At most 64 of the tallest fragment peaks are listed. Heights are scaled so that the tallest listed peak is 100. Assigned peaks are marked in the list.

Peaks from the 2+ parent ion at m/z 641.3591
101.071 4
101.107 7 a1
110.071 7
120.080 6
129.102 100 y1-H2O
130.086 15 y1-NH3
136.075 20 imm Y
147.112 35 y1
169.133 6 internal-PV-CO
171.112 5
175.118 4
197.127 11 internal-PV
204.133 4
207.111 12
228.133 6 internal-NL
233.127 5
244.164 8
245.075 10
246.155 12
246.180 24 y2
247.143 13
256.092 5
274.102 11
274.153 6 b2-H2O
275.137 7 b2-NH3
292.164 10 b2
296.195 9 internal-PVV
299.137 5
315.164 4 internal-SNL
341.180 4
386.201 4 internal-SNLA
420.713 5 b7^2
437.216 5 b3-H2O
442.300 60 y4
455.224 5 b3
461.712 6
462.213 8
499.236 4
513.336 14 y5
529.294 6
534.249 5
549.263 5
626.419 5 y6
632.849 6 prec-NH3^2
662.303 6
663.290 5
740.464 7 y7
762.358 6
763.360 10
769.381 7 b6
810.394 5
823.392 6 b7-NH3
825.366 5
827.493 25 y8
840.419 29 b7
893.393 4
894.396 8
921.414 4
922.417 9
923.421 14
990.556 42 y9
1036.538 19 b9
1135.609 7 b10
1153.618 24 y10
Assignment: KYYSNLAPVVK, probability 99%
Modified residues: none | Calculated monoisotopic mass: 1280.7129 Da | Precursor mass error: -7.2 ppm | Share of listed intensity explained: 70% | Cleavages seen: 9 of 10 | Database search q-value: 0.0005 | Source protein: Failed axon connections homolog (LOC116292858, A0A6P8HM51) | Neutral mass: 1280.704 Da
Another precursor seems to contribute: GDTLMVETNDGK (2+, m/z 640.29): y2 204.133, b3 274.102, y5 534.249, y6 663.290, y7 762.358, y8 893.393

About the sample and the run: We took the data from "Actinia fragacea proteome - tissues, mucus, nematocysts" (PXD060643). Organism of origin: Actinia fragacea. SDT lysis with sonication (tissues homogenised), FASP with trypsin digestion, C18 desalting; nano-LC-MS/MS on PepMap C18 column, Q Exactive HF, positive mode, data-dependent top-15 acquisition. Conditions of this sample: extract: SDT buffer protein extract, trypsin digest. The digesting enzyme was trypsin. Acquired on Q Exactive HF with HCD.